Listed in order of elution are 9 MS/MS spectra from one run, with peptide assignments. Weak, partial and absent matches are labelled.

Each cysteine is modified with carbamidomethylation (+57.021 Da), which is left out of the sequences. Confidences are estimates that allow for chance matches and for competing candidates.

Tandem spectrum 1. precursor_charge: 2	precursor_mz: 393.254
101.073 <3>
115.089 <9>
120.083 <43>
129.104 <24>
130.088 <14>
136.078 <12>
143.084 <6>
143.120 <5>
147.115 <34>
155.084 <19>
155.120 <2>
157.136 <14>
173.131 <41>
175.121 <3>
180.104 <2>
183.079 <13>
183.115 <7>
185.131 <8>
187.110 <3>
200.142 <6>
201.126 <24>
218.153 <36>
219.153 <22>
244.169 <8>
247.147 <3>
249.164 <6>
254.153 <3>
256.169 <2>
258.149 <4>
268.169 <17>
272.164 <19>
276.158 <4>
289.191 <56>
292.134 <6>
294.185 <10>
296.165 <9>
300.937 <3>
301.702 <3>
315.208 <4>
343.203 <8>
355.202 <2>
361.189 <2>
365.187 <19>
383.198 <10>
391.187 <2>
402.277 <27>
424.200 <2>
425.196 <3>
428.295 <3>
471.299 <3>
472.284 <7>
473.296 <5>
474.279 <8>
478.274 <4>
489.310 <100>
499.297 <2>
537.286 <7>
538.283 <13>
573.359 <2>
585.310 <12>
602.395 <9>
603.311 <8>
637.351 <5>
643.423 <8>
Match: AAGIALAAK, probability 0.99
PTMs: none; Measured neutral mass: 784.493 Da; Peptide ends: one end was not made by the enzyme; Residues whose order the peaks leave open: G3-A5
Ion assignments: [(289.191, "y3+"), (218.153, "y2+"), (147.115, "y1+"), (402.277, "y4+"), (129.104, "y1-H2O+"), (201.126, "y2-NH3+"), (272.164, "y3-NH3+"), (130.088, "y1-NH3+"), (115.089, "a2+"), (643.423, "y7+"), (143.084, "b2+"), (200.142, "y2-H2O+"), (256.169, "internal-ALA")]

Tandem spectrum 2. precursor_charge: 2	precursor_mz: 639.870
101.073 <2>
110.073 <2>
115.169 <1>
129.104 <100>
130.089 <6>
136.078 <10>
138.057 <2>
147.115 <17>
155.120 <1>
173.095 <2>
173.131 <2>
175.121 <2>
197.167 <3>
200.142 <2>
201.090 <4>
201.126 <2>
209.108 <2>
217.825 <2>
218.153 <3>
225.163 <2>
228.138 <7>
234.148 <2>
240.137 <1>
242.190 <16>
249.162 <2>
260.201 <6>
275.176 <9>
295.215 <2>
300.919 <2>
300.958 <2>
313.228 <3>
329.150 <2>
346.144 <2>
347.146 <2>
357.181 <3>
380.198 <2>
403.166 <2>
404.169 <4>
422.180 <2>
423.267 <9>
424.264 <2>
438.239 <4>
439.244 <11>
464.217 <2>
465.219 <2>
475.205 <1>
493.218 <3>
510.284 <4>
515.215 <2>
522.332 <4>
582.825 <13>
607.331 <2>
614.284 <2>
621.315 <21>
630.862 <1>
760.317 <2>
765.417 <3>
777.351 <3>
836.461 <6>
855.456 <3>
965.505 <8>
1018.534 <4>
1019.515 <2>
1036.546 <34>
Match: LKAEANEVYLK isolated at M+1, probability 0.99
PTMs: none; Measured neutral mass: 1277.725 Da (M+1 peak); Residues whose order the peaks leave open: N6-E7
Ion assignments: [(129.104, "y1-H2O+"), (1036.546, "y9+"), (147.115, "y1+"), (242.190, "b2+"), (582.825, "y10++"), (136.078, "immonium Y"), (423.267, "y3+"), (965.505, "y8+"), (260.201, "y2+"), (836.461, "y7+"), (130.089, "y1-NH3+"), (1018.534, "b9+"), (522.332, "y4+"), (313.228, "b3+"), (765.417, "y6+"), (1019.515, "y9-NH3+"), (225.163, "b2-NH3+"), (424.264, "b4-H2O+"), (295.215, "b3-H2O+")]

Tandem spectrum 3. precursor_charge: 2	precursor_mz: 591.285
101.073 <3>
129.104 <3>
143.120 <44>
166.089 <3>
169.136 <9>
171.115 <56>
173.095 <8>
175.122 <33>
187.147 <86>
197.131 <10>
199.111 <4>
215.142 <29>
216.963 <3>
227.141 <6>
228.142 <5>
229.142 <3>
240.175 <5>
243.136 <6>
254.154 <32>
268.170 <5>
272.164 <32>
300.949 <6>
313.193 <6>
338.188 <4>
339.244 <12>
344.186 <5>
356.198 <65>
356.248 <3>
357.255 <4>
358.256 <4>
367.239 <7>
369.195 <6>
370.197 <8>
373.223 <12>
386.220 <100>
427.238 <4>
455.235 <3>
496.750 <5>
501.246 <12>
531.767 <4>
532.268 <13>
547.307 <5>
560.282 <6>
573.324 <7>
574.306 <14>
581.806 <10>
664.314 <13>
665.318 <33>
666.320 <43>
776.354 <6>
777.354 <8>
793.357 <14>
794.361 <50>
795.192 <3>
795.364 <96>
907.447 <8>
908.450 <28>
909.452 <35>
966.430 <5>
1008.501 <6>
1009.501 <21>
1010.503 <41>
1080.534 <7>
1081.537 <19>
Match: unidentified
Measured neutral mass: 1180.555 Da

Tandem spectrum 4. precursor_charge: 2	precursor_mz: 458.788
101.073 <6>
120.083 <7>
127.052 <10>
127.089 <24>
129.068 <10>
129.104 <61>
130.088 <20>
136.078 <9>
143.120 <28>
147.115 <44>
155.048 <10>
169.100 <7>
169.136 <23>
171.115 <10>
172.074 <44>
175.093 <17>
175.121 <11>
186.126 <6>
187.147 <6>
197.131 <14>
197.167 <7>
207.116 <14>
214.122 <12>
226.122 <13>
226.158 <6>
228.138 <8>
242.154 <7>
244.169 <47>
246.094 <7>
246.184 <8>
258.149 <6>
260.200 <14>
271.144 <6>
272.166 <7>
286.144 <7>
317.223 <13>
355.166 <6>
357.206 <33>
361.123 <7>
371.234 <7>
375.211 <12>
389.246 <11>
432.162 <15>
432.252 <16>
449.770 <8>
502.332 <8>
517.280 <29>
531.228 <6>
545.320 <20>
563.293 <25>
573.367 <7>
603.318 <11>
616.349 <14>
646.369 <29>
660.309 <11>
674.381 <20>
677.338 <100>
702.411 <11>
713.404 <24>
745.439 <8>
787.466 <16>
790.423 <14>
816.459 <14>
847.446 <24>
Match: KLGLDIEK isolated at M+1, probability 0.65
Measured neutral mass: 915.561 Da (M+1 peak)
Ion assignments: [(147.115, "y1+"), (130.088, "y1-NH3+"), (674.381, "y6+"), (787.466, "y7+"), (389.246, "y3+"), (449.770, "prec-NH3++"), (371.234, "y3-H2O+"), (258.149, "y2-H2O+")]

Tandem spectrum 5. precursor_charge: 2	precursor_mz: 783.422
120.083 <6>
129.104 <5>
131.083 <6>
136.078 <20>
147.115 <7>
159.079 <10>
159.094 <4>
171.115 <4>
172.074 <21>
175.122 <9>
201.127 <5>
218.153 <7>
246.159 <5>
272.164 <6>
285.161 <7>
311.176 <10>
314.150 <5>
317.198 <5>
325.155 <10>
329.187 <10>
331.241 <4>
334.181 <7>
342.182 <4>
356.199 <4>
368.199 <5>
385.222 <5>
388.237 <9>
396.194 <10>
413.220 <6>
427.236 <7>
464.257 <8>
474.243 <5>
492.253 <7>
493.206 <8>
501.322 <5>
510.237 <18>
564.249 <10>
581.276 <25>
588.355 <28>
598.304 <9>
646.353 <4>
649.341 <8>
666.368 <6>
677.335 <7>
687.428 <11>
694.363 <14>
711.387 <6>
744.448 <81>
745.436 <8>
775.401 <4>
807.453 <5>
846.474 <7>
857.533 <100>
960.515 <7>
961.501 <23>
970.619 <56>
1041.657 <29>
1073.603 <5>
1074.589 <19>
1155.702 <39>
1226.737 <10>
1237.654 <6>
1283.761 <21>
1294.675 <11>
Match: SALGYIDTVN(+0.98)EAIAK, probability 0.95
PTMs: deamidation on N10; Measured neutral mass: 1564.829 Da; Residues whose order the peaks leave open: S1-A2, T8-V9, N10-A12
Ion assignments: [(961.501, "y9+"), (136.078, "immonium Y"), (1074.589, "y10+"), (1294.675, "y12+"), (311.176, "b4-H2O+"), (329.187, "b4+"), (159.079, "b2+"), (464.257, "a5+"), (492.253, "b5+"), (147.115, "y1+"), (846.474, "y8+"), (218.153, "y2+"), (272.164, "b3+"), (131.083, "a2+"), (1237.654, "y11+"), (201.127, "y2-NH3+"), (129.104, "y1-H2O+"), (474.243, "b5-H2O+"), (331.241, "y3+"), (646.353, "y6+")]

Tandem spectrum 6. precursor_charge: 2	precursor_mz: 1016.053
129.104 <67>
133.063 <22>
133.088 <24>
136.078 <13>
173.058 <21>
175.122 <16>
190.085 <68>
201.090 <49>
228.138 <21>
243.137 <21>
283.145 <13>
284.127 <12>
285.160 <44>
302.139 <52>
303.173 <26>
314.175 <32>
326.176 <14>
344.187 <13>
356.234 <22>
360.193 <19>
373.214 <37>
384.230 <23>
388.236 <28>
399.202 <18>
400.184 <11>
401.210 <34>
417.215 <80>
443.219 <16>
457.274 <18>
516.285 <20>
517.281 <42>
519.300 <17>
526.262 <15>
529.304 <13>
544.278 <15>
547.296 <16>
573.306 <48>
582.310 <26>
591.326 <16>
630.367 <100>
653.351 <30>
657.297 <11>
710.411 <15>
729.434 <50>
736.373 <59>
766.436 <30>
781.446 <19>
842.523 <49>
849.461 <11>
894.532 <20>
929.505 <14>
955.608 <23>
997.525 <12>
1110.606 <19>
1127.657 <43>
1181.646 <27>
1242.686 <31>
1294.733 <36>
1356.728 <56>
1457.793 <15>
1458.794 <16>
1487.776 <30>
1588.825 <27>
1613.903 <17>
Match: no confident match
Measured neutral mass: 2030.091 Da

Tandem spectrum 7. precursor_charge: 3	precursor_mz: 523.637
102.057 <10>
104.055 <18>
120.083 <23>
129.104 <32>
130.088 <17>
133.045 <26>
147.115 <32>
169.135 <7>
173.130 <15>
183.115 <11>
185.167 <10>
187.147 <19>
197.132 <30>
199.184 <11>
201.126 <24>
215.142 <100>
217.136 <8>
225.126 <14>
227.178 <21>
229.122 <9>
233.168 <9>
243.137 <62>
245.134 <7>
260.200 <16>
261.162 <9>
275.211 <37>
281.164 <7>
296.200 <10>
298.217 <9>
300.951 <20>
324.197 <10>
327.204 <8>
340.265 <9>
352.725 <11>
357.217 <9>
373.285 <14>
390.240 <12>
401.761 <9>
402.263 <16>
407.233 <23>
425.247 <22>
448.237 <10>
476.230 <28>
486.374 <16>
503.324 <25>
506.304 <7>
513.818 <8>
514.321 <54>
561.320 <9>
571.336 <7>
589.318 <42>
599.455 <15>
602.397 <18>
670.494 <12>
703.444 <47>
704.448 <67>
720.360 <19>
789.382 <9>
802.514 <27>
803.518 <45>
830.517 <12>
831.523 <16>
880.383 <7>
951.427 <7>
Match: ELNHIMCALLLIK isolated at M+1, probability 0.99
PTMs: only the fixed ones; Measured neutral mass: 1567.889 Da (M+1 peak); Residues whose order the peaks leave open: E1-L2, N3-M6
Ion assignments: [(215.142, "a2+"), (243.137, "b2+"), (589.318, "b5-H2O+"), (129.104, "y1-H2O+"), (147.115, "y1+"), (476.230, "b4-H2O+"), (133.045, "immonium C(cam)"), (720.360, "b6-H2O+"), (187.147, "y3++"), (104.055, "immonium M"), (130.088, "y1-NH3+"), (260.200, "y2+"), (486.374, "y4+"), (831.523, "y7+ isotope"), (599.455, "y5+"), (225.126, "b2-H2O+"), (373.285, "y3+"), (670.494, "y6+"), (830.517, "y7+"), (102.057, "a1+"), (340.265, "internal-LLL"), (298.217, "internal-ALL"), (880.383, "b7-H2O+"), (951.427, "b8-H2O+")]

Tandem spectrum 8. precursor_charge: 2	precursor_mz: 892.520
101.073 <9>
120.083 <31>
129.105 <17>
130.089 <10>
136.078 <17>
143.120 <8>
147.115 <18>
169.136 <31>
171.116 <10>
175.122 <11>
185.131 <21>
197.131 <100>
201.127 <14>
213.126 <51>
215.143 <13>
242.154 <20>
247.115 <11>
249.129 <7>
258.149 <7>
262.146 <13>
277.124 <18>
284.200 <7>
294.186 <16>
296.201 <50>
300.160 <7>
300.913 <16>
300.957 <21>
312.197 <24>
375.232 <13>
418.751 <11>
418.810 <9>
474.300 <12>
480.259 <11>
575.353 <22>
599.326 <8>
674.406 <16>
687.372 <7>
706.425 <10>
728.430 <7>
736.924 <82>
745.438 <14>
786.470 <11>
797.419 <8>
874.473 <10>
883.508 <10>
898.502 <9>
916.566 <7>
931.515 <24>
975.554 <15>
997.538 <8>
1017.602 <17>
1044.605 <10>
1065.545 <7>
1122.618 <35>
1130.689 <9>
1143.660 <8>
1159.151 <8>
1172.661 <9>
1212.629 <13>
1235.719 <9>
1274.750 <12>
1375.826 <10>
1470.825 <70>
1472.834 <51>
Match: VP(+15.99)VPTGSLTELVTVLDK, probability 0.75
Measured neutral mass: 1783.025 Da
Ion assignments: [(736.924, "y14++"), (213.126, "b2+"), (1472.834, "y14+"), (312.197, "b3+"), (575.353, "y5+"), (185.131, "a2+"), (147.115, "y1+"), (129.105, "y1-H2O+"), (1017.602, "y9+"), (294.186, "b3-H2O+"), (375.232, "y3+"), (262.146, "y2+"), (474.300, "y4+"), (1274.750, "y12+"), (786.470, "y15++"), (130.089, "y1-NH3+"), (883.508, "prec-H2O++"), (1130.689, "y10+"), (997.538, "b10+"), (258.149, "internal-GSL"), (284.200, "a3+")]

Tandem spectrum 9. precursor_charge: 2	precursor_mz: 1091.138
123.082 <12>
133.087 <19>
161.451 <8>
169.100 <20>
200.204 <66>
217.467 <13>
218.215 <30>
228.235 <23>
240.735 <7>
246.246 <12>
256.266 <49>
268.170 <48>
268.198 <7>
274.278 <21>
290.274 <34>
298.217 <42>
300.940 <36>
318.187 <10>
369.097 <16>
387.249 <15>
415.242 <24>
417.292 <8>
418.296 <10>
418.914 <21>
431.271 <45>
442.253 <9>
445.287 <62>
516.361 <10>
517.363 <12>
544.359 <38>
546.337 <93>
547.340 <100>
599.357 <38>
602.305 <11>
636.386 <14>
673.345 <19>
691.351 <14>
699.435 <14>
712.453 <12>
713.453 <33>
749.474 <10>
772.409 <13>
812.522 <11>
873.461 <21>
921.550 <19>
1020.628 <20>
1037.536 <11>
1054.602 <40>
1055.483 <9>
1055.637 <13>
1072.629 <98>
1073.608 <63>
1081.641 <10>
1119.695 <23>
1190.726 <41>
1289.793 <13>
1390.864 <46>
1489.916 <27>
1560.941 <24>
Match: FGLGSSAAVTVAVVTALLTQFK isolated at M+1, probability 0.90
PTMs: none; Measured neutral mass: 2180.261 Da (M+1 peak); Residues whose order the peaks leave open: F1-L3, G4-A7, T15-A16, L17-K22
Ion assignments: [(1390.864, "y13+"), (1190.726, "y11+"), (1489.916, "y14+"), (1560.941, "y15+"), (1119.695, "y10+"), (873.461, "b10-H2O+"), (1020.628, "y9+"), (921.550, "y8+"), (673.345, "b8-H2O+"), (636.386, "y12-H2O++"), (691.351, "b8+"), (772.409, "b9-H2O+"), (1289.793, "y12+"), (602.305, "b7-H2O+"), (1081.641, "prec-H2O++"), (318.187, "b3+"), (749.474, "y6+")]

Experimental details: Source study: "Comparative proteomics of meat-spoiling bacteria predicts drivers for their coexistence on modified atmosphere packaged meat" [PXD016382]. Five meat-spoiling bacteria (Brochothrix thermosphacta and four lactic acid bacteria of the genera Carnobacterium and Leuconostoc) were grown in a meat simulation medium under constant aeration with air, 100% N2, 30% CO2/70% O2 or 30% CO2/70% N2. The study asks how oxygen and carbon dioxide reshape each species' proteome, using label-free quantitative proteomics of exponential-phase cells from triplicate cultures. Conditions of this sample: material: bacterial cells; medium: meat simulation medium; time: exponential growth phase. The protease here was trypsin. The measurements used Q Exactive HF-X as the mass spectrometer and HCD for fragmentation.